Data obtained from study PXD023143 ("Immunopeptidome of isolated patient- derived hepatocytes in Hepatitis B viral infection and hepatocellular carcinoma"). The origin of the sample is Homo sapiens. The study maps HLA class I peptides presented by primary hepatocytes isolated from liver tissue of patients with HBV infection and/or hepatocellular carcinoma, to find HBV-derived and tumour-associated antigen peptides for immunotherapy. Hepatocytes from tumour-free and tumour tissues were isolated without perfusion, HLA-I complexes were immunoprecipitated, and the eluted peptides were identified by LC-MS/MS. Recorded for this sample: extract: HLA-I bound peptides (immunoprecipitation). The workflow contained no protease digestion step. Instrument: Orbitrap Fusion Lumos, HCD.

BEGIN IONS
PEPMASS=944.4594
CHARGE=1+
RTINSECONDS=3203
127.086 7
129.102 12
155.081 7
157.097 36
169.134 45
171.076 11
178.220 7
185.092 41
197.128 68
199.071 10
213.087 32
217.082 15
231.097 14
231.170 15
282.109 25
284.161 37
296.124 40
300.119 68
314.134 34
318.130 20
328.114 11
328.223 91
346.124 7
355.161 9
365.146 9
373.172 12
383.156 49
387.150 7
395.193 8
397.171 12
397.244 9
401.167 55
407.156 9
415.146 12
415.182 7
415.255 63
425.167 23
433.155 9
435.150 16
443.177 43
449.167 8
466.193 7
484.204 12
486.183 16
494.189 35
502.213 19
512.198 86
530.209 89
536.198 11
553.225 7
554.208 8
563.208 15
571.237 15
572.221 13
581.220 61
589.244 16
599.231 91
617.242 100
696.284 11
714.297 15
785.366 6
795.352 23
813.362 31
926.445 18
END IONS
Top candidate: SPDTESPVL
ID confidence: 99%
Monoisotopic mass: 943.4498 Da | Explained intensity: 78% | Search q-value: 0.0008 | Neutral mass: 943.452 Da | Stretches of unproven order: S1-P2
Fragment assignments: 157.097 a2; 169.134 int. PV-CO; 185.092 b2; 197.128 int. PV; 199.071 int. DT-H2O; 213.087 int. PD; 217.082 int. DT; 231.097 int. TE; 231.170 y2; 284.161 int. SPV; 296.124 int. PDT-H2O; 300.119 b3; 314.134 int. PDT; 318.130 int. TES; 328.114 int. DTE-H2O; 328.223 y3; 346.124 int. DTE; 373.172 a4; 383.156 b4-H2O; 397.244 y4-H2O; 401.167 b4; 415.182 int. TESP; 415.255 y4; 433.155 int. DTES; 443.177 int. PDTE; 502.213 a5; 512.198 b5-H2O; 530.209 b5; 589.244 a6; 599.231 b6-H2O; 617.242 b6; 696.284 b7-H2O; 714.297 b7; 785.366 a8; 795.352 b8-H2O; 813.362 b8; 926.445 prec-H2O